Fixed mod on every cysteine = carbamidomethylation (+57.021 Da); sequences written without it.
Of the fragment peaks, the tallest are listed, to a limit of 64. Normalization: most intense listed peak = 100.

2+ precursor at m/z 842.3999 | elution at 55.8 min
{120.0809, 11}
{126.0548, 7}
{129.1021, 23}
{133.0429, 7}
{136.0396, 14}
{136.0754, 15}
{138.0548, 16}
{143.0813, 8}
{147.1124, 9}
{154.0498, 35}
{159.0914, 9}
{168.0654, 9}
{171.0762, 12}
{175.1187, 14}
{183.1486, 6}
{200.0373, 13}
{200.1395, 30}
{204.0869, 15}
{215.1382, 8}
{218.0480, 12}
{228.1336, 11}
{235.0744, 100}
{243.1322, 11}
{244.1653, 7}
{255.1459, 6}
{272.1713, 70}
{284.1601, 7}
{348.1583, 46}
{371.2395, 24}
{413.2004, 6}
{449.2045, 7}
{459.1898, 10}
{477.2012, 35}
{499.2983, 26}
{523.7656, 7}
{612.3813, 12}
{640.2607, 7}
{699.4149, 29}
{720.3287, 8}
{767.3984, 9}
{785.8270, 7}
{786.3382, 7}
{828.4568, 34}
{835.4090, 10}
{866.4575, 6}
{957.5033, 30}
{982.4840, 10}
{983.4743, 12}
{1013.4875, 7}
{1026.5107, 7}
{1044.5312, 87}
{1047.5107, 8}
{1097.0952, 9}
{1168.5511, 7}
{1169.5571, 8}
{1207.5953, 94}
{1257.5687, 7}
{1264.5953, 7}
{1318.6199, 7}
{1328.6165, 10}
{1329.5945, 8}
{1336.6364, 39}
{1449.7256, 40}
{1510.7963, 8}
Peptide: SM[Oxidation]LEYSEESIQVPR (confidence 0.99)
Elemental formula: C71H114N18O27S
Monoisotopic mass: 1682.7822 Da
Precursor error: +1.8 ppm
Matched intensity: 69%
Cleavages seen: 12 of 13
Observed mass: 1682.785 Da
Order not shown by the fragments: S1-M2
Peak identities:
imm. Y 136.0754
b2-CH4SO 171.0762
y1 175.1187
int QV-CO 200.1395
int LE-CO 215.1382
int QV 228.1336
b2 235.0744
int LE 243.1322
y2-NH3 255.1459
y2 272.1713
b3-CH4SO 284.1601
b3 348.1583
y3 371.2395
b4-CH4SO 413.2004
a4 449.2045
b4-H2O 459.1898
b4 477.2012
y4 499.2983
y5 612.3813
b5 640.2607
y6 699.4149
y7 828.4568
y8 957.5033
y9 1044.5312
y10 1207.5953
y11-H2O 1318.6199
y11 1336.6364
y12 1449.7256

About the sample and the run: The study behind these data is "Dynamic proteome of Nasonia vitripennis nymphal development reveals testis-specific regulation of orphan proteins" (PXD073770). Source organism: Nasonia vitripennis. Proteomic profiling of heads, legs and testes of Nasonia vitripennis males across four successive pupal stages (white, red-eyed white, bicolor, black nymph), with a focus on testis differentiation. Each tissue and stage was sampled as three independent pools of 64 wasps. The digestion used trypsin. Instrument for these spectra: Q Exactive HF.